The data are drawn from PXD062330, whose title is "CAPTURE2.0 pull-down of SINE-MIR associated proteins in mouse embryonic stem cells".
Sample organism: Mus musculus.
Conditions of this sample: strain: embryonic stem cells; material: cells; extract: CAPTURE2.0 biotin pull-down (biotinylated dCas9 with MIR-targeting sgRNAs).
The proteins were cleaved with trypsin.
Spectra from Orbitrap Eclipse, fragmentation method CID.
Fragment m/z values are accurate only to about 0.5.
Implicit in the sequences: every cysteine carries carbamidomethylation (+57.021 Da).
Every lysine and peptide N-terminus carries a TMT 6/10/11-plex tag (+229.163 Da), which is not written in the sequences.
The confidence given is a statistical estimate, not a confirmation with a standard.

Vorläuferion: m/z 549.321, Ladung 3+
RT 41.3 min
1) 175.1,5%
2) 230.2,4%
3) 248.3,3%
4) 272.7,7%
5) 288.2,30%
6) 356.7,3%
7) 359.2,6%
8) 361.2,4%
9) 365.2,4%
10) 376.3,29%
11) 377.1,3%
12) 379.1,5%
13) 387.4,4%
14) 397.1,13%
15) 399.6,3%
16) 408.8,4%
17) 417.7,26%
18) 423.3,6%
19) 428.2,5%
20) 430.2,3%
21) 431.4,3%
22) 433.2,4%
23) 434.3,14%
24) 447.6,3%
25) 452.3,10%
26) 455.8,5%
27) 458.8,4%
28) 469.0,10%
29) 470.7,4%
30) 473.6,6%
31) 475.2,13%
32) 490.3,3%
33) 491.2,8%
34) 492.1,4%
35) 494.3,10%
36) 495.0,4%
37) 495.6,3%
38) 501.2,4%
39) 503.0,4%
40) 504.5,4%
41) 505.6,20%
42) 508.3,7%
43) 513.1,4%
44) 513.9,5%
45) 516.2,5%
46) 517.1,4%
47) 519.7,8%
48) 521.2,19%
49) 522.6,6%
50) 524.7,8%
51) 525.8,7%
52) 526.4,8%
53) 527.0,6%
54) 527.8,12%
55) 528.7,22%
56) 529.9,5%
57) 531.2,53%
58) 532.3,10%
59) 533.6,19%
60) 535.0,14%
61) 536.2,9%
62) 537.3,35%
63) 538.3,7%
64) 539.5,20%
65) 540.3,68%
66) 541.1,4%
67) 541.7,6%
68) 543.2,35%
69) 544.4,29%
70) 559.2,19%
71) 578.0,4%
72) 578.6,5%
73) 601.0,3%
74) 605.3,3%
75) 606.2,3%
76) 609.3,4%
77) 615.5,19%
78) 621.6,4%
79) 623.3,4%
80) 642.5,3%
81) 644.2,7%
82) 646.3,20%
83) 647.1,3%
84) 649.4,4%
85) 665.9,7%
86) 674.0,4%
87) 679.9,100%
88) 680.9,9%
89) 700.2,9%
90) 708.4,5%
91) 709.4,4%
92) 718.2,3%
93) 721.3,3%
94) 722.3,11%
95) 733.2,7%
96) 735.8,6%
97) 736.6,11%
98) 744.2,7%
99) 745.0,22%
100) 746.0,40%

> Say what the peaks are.
b8 2+ at 679.9, precursor-H2O 3+ at 543.2, y2 at 288.2, b7 2+ at 615.5, b9 2+ at 736.6, b5 2+ at 494.3, b1 at 359.2, y1 at 175.1

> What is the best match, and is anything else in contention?
EKEAALEELR (confidence 90%)

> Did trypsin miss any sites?
1, after K2.